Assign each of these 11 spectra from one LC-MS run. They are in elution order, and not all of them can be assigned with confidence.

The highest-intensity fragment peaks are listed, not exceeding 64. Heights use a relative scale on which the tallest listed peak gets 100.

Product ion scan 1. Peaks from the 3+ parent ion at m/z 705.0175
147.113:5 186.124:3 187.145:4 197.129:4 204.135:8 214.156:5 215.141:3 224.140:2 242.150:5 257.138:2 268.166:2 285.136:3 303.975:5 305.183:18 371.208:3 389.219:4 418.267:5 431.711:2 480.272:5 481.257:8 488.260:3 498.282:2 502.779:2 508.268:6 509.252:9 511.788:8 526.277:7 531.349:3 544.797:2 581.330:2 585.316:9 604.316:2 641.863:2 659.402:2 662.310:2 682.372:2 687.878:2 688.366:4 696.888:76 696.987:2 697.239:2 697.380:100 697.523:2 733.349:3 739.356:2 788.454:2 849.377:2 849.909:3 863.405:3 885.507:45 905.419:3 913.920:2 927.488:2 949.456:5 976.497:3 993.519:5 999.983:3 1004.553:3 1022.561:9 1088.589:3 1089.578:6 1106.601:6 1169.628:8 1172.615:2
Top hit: ITAQDALTHEWIAGNGASEK as its M+1 isotope (85%)
Calculated mass: 2111.0283 Da
Intensity explained: 8%
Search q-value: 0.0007
Protein match: CaM kinase-like vesicle-associated protein (camkvl, A0A8M3ANJ4)
Species: Danio rerio
Identified fragments: y(1) 147.113, y(7) 662.310, y(8) 733.349, y(16)++ 849.909, y(18)++ 949.456, y(19)++ 999.983, b(2) 215.141, y(17)-NH3++ 905.419, b(2)-H2O 197.129, b(3)-H2O 268.166, a(2) 187.145

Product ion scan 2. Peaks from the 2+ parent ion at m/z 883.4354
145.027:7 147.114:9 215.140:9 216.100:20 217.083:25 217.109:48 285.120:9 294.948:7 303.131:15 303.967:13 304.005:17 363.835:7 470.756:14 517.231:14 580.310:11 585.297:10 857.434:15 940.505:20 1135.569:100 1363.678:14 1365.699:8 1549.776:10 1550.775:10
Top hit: SQSVDIPDEGYAGSLVK as its M+1 isotope (90%)
Calculated mass: 1763.8578 Da
Intensity explained: 49%
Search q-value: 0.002
Protein match: Oxidation resistance protein 1 (oxr1b, I3ISS4)
Species: Danio rerio
Identified fragments: y(1) 147.114, y(11) 1135.569, y(13) 1363.678, y(15) 1549.776, b(2) 216.100, b(3) 303.131, b(5) 517.231, b(3)-H2O 285.120, y(15) M+1 1550.775

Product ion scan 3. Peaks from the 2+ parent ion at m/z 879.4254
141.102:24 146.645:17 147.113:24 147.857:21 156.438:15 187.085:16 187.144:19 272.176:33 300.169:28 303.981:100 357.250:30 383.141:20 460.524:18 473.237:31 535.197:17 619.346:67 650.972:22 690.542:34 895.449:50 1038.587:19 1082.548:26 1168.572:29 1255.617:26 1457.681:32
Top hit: LWDSSSSVGSGEFTGIK as its M+1 isotope (90%)
Calculated mass: 1755.8315 Da
Intensity explained: 31%
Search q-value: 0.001
Protein match: Epidermal growth factor receptor substrate 15-like 1 isoform X1 (eps15l1a, A0A8M9PFY2)
Species: Danio rerio
Identified fragments: y(1) 147.113, y(9) 895.449, y(12) 1168.572, y(13) 1255.617, y(15) 1457.681, b(2) 300.169, a(2) 272.176

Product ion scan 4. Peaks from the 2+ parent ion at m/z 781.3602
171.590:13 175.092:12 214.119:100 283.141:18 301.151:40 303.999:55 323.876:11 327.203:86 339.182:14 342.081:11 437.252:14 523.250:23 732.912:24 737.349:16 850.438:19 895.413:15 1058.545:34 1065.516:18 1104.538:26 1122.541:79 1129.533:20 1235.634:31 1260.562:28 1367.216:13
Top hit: NSVMSFDSSGVQFR as its M+1 isotope (60%)
Identified fragments: y(8) 895.413, y(10) 1129.533, y(11) 1260.562, b(3) 301.151, b(3)-H2O 283.141

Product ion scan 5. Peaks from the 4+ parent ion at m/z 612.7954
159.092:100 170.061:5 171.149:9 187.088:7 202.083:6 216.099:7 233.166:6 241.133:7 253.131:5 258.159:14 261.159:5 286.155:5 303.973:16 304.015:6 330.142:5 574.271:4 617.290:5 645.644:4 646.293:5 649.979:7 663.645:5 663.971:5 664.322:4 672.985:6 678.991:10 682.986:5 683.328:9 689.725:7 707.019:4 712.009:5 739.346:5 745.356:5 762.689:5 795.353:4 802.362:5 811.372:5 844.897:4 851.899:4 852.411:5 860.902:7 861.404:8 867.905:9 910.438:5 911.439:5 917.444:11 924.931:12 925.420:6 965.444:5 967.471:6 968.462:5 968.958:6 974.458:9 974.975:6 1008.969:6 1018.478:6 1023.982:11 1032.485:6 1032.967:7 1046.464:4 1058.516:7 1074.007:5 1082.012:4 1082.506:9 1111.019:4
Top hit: no confident match

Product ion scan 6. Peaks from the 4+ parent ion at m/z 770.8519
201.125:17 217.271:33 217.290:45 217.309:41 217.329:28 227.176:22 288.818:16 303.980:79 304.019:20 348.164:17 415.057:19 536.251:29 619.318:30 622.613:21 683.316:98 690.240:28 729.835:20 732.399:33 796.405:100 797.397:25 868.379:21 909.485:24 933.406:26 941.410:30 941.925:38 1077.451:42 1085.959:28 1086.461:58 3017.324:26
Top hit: QTAVDISSHHELSSMEEC[+57.0215]EIIFDM[+15.9949]VR as its M+1 isotope (60%)
Identified fragments: y(4) 536.251, y(5) 683.316, y(6) 796.405, y(7) 909.485, b(17)++ 941.410, b(19)++ 1085.959, y(5)-CH4SO 619.318, b(16)-NH3++ 868.379, b(19)-NH3++ 1077.451, b(19)++ M+1 1086.461

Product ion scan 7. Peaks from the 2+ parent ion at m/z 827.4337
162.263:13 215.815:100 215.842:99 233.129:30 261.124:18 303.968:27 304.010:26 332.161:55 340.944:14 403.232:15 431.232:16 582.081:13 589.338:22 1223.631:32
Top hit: PYAVSFSVDVPM[+15.9949]VVK (85%)
Calculated mass: 1652.8484 Da
Intensity explained: 39%
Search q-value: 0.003
Protein match: aldehyde dehydrogenase (NAD(+)) (aldh2.2, Q6TH48)
Species: Danio rerio
Identified fragments: y(5) 589.338, y(11) 1223.631, b(2) 261.124, b(3) 332.161, b(4) 431.232, a(2) 233.129, a(4) 403.232

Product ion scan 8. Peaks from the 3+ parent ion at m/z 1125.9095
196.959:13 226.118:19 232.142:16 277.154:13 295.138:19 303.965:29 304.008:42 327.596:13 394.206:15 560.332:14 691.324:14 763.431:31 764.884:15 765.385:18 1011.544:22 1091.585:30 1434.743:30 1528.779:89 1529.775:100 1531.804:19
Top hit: LQAEVSQHVVSQQPGASVPSDFATFPTATFVK as its M+2 isotope (60%)
Identified fragments: y(7) 763.431, y(9) 1011.544, y(14) 1528.779, y(14)++ 764.884, b(10) 1091.585, b(13) 1434.743, b(14) 1531.804, QP internal 226.118, y(14)++ M+1 765.385, y(14) M+1 1529.775

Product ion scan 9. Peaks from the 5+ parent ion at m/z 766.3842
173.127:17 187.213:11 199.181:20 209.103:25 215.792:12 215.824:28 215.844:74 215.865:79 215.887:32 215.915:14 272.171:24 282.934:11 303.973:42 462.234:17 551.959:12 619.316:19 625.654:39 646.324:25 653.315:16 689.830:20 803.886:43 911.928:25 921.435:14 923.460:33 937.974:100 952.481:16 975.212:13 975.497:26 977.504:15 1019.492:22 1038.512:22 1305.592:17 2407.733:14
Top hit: AHADTKPN[+0.9840]GPTSISLDFSLPGVEHVYGIPEHADNLK (50%)
Identified fragments: y(8) 923.460, y(8)++ 462.234, y(17)++ 937.974, y(17)+++ 625.654, b(2) 209.103, b(13)++ 646.324, b(14)++ 689.830, b(16)++ 803.886, b(18)-H2O++ 911.928

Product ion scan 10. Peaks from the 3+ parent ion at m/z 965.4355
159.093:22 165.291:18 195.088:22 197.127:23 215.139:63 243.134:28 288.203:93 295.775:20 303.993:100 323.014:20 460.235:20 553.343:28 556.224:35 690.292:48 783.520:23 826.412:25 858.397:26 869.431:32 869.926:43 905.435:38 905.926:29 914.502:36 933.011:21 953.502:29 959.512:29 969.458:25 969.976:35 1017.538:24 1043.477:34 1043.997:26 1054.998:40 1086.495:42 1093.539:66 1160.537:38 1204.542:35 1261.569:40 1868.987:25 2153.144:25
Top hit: ELEDSFSM[+15.9949]EASGYQDTIGRLEDDIR as its M+2 isotope (45%) or ELEDSFSM[+15.9949]EASGYQ[+0.9840]DTIGRLEDDIR as its M+1 isotope (10%)
A deamidated peptide is hard to tell from a heavier isotope of the unmodified one.
Identified fragments under the best match: y(2) 288.203, y(15)++ 869.431, y(17)++ 969.458, y(19)++ 1086.495, b(2) 243.134, b(5)-H2O 556.224, a(2) 215.139, y(15)++ M+1 869.926

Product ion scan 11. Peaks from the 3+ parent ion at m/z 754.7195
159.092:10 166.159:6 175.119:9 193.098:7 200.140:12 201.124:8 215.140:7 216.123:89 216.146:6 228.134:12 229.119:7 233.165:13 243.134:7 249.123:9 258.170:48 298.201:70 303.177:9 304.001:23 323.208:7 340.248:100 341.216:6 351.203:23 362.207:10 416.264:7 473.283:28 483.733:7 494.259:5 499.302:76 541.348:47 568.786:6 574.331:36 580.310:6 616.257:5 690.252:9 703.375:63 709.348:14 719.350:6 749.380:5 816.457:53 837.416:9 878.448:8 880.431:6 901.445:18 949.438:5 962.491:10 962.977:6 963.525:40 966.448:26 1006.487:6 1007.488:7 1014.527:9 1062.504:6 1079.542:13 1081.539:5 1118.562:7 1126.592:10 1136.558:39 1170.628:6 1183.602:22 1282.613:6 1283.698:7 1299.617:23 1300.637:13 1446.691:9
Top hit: PGPVTQEQELGYFLETGLQR (99%)
Calculated mass: 2261.1328 Da
Intensity explained: 39%
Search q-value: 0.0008
Protein match: Tetratricopeptide repeat protein 7B (ttc7b, A0A8M3AJW5)
Species: Danio rerio
Identified fragments: y(1) 175.119, y(2) 303.177, y(3) 416.264, y(4) 473.283, y(5) 574.331, y(6) 703.375, y(7) 816.457, y(8) 963.525, y(9) 1126.592, y(10) 1183.602, b(4) 351.203, b(6) 580.310, b(7) 709.348, b(8) 837.416, b(9) 966.448, b(10) 1079.542, b(11) 1136.558, b(12) 1299.617, b(13) 1446.691, b(9)-NH3 949.438, b(10)-NH3 1062.504, a(4) 323.208

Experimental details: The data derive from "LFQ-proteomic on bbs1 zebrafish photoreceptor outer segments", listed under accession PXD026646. Material from Danio rerio was analysed. Conditions of this sample: material: photoreceptor outer segments (retina); genotype: bbs1 knockout; time: adult, 5 months; extract: sucrose gradient enriched outer segments. Digest: trypsin. How were the spectra acquired? On Q Exactive HF, using HCD.